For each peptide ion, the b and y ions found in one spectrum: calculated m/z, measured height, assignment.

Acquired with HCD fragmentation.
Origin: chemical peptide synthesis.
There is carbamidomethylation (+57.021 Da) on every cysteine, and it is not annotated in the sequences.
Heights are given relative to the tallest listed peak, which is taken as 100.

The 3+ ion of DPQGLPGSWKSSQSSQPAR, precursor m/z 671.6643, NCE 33
175.119;29 (y1)
213.087;9 (b2)
341.146;8 (b3)
343.209;14 (y3)
398.167;31 (b4)
511.251;19 (b5)
538.278;6 (y10^2)
558.299;4 (y5)
608.304;6 (b6)
631.318;4 (y11^2)
645.331;12 (y6)
703.345;9 (y13^2)
751.871;100 (y14^2)
752.357;73 (b8)
773.390;8 (y7)
808.413;3 (y15^2)
836.924;13 (y16^2)
860.422;12 (y8)
900.953;8 (y17^2)
947.454;34 (y9)
1075.549;10 (y10)

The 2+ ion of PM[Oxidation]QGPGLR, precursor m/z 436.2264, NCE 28
175.119;18 (y1)
245.095;59 (b2)
314.182;2 (y6^2)
373.154;12 (b3)
387.700;20 (y7^2)
430.175;5 (b4)
442.277;18 (y4)
499.299;45 (y5)
627.357;100 (y6)
697.334;4 (b7)
774.393;38 (y7)

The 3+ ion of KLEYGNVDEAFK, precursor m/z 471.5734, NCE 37
147.113;100 (y1)
183.113;5 (y3^2)
242.186;14 (b2)
294.181;76 (y2)
365.218;44 (y3)
371.229;39 (b3)
460.230;3 (b8^2)
494.261;43 (y4)
534.292;23 (b4)
591.314;29 (b5)
609.288;71 (y5)
705.357;26 (b6)
708.356;10 (y6)

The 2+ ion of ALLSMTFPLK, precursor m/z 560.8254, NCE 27
147.113;3 (y1)
185.128;56 (b2)
260.197;1 (y2)
298.213;12 (b3)
357.250;20 (y3)
368.707;2 (y6^2)
385.245;5 (b4)
412.223;1 (y7^2)
468.765;13 (y8^2)
504.318;10 (y4)
525.307;2 (y9^2)
605.366;17 (y5)
617.333;1 (b6)
736.406;27 (y6)
764.401;1 (b7)
823.438;100 (y7)
936.522;87 (y8)
974.538;1 (b9)
1049.606;1 (y9)

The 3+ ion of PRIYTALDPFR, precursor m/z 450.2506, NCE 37
175.119;25 (y1)
184.126;1 (b3^2)
210.124;10 (y3^2)
254.161;13 (b2)
265.658;1 (b4^2)
267.637;1 (y4^2)
316.182;2 (b5^2)
322.187;11 (y2)
351.700;1 (b6^2)
367.245;5 (b3)
408.242;1 (b7^2)
419.240;100 (y3)
530.309;9 (b4)
534.267;11 (y4)
631.356;12 (b5)
647.351;5 (y5)
702.393;24 (b6)
718.388;3 (y6)
815.477;1 (b7)
819.436;1 (y7)
930.504;1 (b8)

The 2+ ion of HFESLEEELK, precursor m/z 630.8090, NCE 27
147.113;28 (y1)
260.197;41 (y2)
285.135;90 (b2)
307.650;1 (b5^2)
372.172;3 (b6^2)
389.239;9 (y3)
414.177;12 (b3)
436.693;4 (b7^2)
501.209;7 (b4)
501.214;7 (b8^2)
518.282;15 (y4)
557.756;1 (b9^2)
562.280;3 (y9^2)
614.293;8 (b5)
647.325;7 (y5)
743.336;19 (b6)
760.409;5 (y6)
847.441;28 (y7)
872.378;22 (b7)
976.483;100 (y8)
1001.421;57 (b8)
1114.505;19 (b9)
1123.552;84 (y9)

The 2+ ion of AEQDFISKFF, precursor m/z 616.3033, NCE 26
166.086;81 (y1)
201.087;70 (b2)
313.155;72 (y2)
321.186;1 (y5^2)
329.146;31 (b3)
394.721;1 (y6^2)
441.250;33 (y3)
444.173;33 (b4)
452.234;1 (y7^2)
460.230;14 (b8^2)
516.263;72 (y8^2)
528.282;100 (y4)
533.764;11 (b9^2)
580.785;7 (y9^2)
591.241;43 (b5)
641.366;59 (y5)
704.325;42 (b6)
788.434;37 (y6)
791.357;20 (b7)
903.461;52 (y7)
919.452;31 (b8)
1031.520;37 (y8)
1066.520;47 (b9)
1160.562;1 (y9)